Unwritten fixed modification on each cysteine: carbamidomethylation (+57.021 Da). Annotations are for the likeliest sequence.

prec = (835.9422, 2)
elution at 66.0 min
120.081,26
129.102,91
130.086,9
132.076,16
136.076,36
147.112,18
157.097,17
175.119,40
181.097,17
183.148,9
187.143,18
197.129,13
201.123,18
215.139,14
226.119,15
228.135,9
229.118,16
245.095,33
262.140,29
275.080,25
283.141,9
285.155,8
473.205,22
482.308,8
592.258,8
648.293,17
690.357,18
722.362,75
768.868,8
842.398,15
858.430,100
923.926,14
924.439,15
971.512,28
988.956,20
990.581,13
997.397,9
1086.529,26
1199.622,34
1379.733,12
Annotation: y1 175.12 | internal PM[Oxidation]ID 473.21 | y6 648.29 | y13-CH4SO++ 690.36 | y13++ 722.36 | y8 858.43 | y9 971.51 | y10 1086.53 | y11 1199.62
Peptide: KVPM[Oxidation]IDLPLGATEDR
Match confidence: 0.99
PTMs: oxidation on M4 | Elemental formula: C72H123N19O24S | Error: -0.6 ppm | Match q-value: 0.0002 | Organism: Phaeocystis antarctica | Observed mass: 1669.870 Da

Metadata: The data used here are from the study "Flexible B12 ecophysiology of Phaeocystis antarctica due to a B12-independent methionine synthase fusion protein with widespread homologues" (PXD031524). The biological material was derived from Phaeocystis antarctica. The study examines how the Antarctic haptophyte Phaeocystis antarctica responds to a matrix of iron and vitamin B12 conditions, testing whether it requires B12. Cultures were analysed by label-free shotgun proteomics with proteogenomics, which detected a B12-independent methionine synthase fusion protein (MetE-fusion). Peptides were generated by digestion with trypsin. The data come from Q Exactive.